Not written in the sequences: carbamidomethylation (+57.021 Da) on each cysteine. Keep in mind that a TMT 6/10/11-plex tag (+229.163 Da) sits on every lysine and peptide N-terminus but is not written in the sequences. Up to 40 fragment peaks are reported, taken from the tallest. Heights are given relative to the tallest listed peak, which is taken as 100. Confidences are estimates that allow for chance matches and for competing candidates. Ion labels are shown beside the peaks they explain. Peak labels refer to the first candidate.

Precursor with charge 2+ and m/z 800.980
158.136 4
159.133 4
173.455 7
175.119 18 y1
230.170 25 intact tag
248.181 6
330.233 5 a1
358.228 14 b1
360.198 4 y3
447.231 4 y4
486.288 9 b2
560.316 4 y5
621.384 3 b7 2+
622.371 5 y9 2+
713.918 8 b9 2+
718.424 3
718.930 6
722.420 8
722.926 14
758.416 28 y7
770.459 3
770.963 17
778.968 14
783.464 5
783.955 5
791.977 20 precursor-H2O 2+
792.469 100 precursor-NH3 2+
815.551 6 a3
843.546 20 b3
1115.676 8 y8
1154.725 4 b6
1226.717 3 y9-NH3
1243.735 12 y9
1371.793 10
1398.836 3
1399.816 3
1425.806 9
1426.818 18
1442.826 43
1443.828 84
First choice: QQKPTLSGQR, firm
Theoretical neutral mass: 1599.9462 Da
Matched intensity: 53%
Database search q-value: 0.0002
Protein's organism: Homo sapiens
Precursor neutral mass: 1599.945 Da
Residues whose order the peaks leave open: P4-T5, G8-Q9

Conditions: Source organism: Homo sapiens. Conditions of this sample: material: sperm from semen; clinical group: normal. Peptides were produced with trypsin as the protease. Precursors were fragmented using HCD; instrument: Orbitrap Fusion.